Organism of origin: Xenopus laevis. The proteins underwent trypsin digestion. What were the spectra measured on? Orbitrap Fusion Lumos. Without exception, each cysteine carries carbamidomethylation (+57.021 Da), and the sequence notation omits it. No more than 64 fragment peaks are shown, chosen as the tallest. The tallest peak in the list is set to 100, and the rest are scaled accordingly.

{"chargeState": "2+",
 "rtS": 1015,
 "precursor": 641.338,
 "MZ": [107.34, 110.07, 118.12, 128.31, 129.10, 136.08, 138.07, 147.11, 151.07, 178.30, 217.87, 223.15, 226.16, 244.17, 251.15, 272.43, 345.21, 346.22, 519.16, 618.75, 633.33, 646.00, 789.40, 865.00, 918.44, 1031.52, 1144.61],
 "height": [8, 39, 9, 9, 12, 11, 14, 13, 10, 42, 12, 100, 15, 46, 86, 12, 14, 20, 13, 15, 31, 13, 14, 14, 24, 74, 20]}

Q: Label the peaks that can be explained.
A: y1 (147.11), y2 (244.17), y3 (345.21), y7 (789.40), y8 (918.44), y9 (1031.52), y10 (1144.61), b2 (251.15), y1-H2O (129.10), b3-H2O (346.22), a2 (223.15), Imm-H (110.07)

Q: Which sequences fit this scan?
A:
1. HIIEDSLETPK (99%)